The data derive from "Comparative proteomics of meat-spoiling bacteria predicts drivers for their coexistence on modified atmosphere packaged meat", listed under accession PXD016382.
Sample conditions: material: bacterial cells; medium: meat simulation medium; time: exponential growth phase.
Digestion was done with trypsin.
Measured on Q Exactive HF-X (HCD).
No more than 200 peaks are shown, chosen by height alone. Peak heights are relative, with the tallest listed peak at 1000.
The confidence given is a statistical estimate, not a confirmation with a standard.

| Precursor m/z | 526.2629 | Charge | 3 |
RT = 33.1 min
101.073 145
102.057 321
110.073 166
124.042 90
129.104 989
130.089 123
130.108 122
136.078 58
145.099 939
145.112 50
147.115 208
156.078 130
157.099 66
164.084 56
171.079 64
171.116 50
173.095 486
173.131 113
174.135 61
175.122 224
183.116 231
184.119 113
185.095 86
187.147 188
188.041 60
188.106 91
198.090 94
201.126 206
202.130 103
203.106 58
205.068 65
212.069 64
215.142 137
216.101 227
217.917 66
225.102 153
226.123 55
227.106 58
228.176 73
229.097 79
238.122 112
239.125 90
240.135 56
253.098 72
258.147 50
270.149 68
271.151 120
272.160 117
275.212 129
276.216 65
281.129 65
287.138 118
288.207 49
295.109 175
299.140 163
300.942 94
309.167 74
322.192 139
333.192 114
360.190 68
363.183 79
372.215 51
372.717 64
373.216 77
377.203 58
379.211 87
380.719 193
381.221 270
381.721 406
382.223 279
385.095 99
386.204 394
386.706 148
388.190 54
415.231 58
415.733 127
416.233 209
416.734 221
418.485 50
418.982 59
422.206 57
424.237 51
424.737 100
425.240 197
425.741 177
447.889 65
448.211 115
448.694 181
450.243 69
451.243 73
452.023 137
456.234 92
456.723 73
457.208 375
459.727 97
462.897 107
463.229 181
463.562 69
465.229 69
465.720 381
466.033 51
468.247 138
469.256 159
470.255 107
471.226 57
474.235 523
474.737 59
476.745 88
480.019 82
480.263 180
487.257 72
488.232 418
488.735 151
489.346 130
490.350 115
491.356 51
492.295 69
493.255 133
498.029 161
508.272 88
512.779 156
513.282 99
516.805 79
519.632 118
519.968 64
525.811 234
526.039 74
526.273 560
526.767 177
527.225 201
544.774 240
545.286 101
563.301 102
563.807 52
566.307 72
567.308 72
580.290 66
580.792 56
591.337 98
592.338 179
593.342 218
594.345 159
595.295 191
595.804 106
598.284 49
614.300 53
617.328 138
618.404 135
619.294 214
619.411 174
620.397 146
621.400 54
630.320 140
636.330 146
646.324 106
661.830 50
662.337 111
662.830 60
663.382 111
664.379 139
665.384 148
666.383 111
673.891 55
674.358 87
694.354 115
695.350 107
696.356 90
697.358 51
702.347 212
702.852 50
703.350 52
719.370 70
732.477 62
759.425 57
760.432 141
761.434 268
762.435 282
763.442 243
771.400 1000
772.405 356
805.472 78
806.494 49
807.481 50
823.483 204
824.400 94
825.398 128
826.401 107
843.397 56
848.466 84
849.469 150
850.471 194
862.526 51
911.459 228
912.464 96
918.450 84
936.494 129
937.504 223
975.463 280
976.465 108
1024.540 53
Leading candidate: TANTTIGM[Oxidation]PGHFSAR (99%)
Modified residues: oxidation on M8; Molecular formula: C66H105N21O22S; Theoretical neutral mass: 1575.7464 Da; Share of listed intensity explained: 26%; Cleavages seen: 11 of 14; Protein's organism: Carnobacterium maltaromaticum; Neutral mass: 1575.767 Da
Peak annotations:
110.073 → imm. H
145.099 → a2
173.095 → b2
175.122 → y1
287.138 → b3
309.167 → y5++
333.192 → y3
360.190 → a4
373.216 → int. TTIG
377.203 → y7-H2O++
386.204 → y7++
386.706 → y7++ M+1
388.190 → b4
456.234 → y9-CH4SO++
459.727 → y8++
463.229 → y4-NH3
471.226 → b5-H2O
480.263 → y4
488.232 → y9++
488.735 → y9++ M+1
512.779 → y10-CH4SO++
513.282 → y10-CH4SO++ M+1
544.774 → y10++
563.301 → y11-CH4SO++
563.807 → y11-CH4SO++ M+1
595.295 → y11++
617.328 → y5
771.400 → y7
772.405 → y7 M+1
911.459 → y9-CH4SO
912.464 → y9-CH4SO M+1
918.450 → y8
975.463 → y9
976.465 → y9 M+1
1024.540 → y10-CH4SO